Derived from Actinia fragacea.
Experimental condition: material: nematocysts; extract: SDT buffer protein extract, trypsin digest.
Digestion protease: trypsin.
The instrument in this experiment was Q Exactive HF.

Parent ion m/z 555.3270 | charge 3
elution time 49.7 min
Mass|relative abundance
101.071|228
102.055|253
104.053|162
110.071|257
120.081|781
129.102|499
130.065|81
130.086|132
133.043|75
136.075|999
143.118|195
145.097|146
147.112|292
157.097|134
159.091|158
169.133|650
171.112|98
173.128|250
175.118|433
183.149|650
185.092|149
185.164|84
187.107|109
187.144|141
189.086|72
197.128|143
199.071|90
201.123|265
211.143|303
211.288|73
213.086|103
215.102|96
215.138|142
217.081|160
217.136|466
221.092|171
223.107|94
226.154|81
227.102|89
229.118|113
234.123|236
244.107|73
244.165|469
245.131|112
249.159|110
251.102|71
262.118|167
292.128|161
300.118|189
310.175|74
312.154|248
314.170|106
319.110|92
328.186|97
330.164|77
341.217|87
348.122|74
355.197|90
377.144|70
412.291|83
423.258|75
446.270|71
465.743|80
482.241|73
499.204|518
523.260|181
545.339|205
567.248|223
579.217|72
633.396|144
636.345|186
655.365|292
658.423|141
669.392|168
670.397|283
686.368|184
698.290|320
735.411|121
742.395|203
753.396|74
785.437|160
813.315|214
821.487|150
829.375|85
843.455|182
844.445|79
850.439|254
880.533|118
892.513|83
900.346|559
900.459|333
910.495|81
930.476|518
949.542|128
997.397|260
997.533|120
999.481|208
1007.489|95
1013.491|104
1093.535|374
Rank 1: KVAIQEPLVDVVEPK 0.90
PTMs: none; Molecular formula: C76H130N18O23; Intensity explained: 15%; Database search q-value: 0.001; Protein: type I protein arginine methyltransferase (LOC116297271, A0A6P8I9K1); Residues whose order the peaks leave open: K1-I4, Q5-E6, P7-L8, D10-V12
Assignments:
mz,ion
147.112,y1
244.165,y2
187.107,y3++
686.368,y6
785.437,y7
412.291,b4
669.392,b6
129.102,y1-H2O
130.086,y1-NH3
226.154,y2-H2O
355.197,y3-H2O
211.143,b2-NH3
101.071,immonium Q
102.055,immonium E